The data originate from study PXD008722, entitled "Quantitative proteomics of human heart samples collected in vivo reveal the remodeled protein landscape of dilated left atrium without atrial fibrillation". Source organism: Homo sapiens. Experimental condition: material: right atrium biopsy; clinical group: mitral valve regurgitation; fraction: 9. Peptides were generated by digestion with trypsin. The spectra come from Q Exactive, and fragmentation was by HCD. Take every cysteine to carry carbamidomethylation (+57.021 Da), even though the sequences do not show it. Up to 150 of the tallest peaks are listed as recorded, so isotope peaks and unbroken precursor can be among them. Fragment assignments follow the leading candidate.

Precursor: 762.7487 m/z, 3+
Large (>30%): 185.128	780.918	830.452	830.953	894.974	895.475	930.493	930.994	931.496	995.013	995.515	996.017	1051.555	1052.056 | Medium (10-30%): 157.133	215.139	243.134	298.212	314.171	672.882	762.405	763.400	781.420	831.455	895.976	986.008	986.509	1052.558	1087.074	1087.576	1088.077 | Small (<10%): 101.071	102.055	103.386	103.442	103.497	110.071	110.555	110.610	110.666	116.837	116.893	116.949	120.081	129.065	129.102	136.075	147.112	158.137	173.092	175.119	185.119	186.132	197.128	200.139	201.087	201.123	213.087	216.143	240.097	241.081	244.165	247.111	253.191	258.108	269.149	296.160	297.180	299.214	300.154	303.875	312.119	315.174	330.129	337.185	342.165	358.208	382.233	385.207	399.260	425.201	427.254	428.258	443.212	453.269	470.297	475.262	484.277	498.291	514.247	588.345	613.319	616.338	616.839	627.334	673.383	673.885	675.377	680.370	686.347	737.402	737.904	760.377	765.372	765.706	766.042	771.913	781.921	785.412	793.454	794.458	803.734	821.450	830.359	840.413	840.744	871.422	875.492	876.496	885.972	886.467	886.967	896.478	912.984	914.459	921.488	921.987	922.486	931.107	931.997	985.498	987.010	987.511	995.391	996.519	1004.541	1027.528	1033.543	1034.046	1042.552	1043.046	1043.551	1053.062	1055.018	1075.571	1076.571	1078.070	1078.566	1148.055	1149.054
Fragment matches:
175.12,y1 +R
475.26,y4 +QTA
588.35,y5 +L
675.38,y6 +S
875.49,y8 +LS
1004.54,y9 +E
1075.57,y10 +A
616.34,y11^2 +R
672.88,y12^2 +L
737.40,y13^2 +E
780.92,y14^2 +S
830.45,y15^2 +V
894.97,y16^2 +E
930.49,y17^2 +A
995.01,y18^2 +E
1051.56,y19^2 +L
1087.07,y20^2 +A
185.13,b2 +LA
298.21,b3 +L
427.25,b4 +E
498.29,b5 +A
627.33,b6 +E
771.91,y14-18^2
821.45,y15-18^2
885.97,y16-18^2
921.49,y17-18^2
986.01,y18-18^2
1042.55,y19-18^2
1078.07,y20-18^2
157.13,a2
399.26,a4
470.30,a5
173.09,TA internal
201.09,EA internal
201.12,LS internal
215.14,LE-28 internal
243.13,LE internal
296.16,ALE-18 internal
300.15,AEV internal
312.12,EAE-18 internal
314.17,ALE internal
330.13,EAE internal
385.21,ALEA internal
443.21,LEAE internal
101.07,imm. Q
102.06,imm. E
158.14,a2 M+1
186.13,b2 M+1
216.14,LE-28 internal M+1
299.21,b3 M+1
315.17,ALE internal M+1
428.26,b4 M+1
616.84,y11^2 M+1
673.38,y12^2 M+1
673.89,y12^2 M+2
737.90,y13^2 M+1
781.42,y14^2 M+1
781.92,y14^2 M+2
830.95,y15^2 M+1
831.46,y15^2 M+2
876.50,y8 M+1
886.47,y16-18^2 M+1
886.97,y16-18^2 M+2
895.48,y16^2 M+1
895.98,y16^2 M+2
896.48,y16^2 M+3
921.99,y17-18^2 M+1
922.49,y17-18^2 M+2
930.99,y17^2 M+1
931.50,y17^2 M+2
932.00,y17^2 M+3
986.51,y18-18^2 M+1
987.01,y18-18^2 M+2
987.51,y18-18^2 M+3
995.52,y18^2 M+1
996.02,y18^2 M+2
996.52,y18^2 M+3
1043.05,y19-18^2 M+1
1043.55,y19-18^2 M+2
1052.06,y19^2 M+1
1052.56,y19^2 M+2
1053.06,y19^2 M+3
1076.57,y10 M+1
1078.57,y20-18^2 M+1
1087.58,y20^2 M+1
1088.08,y20^2 M+2
Proposed peptide: LALEAEVSELRAELSSLQTAR, probability 99%
Calculated mass: 2285.2227 Da
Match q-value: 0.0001
Protein match: Myosin-14 (MYH14, Q7Z406)
Location: 1244-1264
Precursor neutral mass: 2285.224 Da
Order not shown by the fragments: L14-S15, Q18-A20